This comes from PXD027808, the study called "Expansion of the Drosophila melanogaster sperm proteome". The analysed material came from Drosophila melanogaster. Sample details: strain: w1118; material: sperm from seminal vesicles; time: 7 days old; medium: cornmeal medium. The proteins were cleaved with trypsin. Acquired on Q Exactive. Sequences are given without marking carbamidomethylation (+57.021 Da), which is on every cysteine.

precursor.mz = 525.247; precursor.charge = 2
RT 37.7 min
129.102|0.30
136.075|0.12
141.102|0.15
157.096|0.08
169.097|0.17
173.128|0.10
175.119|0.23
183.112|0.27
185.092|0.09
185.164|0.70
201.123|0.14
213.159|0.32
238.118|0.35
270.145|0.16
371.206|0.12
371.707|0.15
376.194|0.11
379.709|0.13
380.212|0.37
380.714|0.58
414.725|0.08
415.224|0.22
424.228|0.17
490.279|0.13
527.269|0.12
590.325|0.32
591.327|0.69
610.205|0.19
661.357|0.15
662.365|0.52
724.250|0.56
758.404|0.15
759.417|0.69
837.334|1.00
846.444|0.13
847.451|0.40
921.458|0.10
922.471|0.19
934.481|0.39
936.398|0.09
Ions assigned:
m/z 175.119: y1
m/z 610.205: y4
m/z 724.250: y5
m/z 837.334: y6
m/z 936.398: y7
m/z 213.159: b2
m/z 185.164: a2
Sequence: IVLNCCDR
Certainty: 0.99
Molecular formula: C41H72N14O14S2; Cleavages seen: 5 of 7; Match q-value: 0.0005